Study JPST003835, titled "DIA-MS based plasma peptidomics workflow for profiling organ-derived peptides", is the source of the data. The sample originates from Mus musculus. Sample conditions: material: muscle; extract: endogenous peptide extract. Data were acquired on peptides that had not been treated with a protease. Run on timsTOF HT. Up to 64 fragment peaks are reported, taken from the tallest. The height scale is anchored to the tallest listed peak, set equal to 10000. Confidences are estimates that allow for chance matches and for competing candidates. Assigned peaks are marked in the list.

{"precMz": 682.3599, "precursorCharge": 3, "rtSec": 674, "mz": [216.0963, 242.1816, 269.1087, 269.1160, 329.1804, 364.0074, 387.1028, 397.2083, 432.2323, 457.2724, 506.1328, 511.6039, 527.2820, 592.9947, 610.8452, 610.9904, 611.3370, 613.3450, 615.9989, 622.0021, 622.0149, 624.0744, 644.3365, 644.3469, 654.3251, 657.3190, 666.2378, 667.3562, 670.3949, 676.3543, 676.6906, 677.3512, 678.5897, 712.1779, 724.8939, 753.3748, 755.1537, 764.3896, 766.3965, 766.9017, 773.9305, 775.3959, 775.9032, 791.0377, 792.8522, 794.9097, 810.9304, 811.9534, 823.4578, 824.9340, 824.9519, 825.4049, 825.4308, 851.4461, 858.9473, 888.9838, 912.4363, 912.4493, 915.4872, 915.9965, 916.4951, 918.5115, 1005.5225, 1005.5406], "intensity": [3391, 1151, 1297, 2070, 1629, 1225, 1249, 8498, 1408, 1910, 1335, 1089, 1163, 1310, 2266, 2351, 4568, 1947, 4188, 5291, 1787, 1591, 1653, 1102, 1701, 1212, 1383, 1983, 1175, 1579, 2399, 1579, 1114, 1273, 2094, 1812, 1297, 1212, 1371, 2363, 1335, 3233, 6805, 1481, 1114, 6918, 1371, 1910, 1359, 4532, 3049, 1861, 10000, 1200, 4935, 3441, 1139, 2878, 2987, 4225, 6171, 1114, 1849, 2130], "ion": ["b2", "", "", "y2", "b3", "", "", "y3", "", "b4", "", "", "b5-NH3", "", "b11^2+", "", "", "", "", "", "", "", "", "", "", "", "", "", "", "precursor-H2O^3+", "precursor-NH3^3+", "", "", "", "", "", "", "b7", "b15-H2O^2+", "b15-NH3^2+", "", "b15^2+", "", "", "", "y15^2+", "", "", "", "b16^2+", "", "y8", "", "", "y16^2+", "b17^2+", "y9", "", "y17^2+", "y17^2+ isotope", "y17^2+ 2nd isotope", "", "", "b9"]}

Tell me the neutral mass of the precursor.
With 1.00728 as the proton mass, (m/z − 1.00728) × 3 = 2044.058 Da.

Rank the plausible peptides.
SQIKSYGQLKSGGSQVKSY (almost certain, 99%)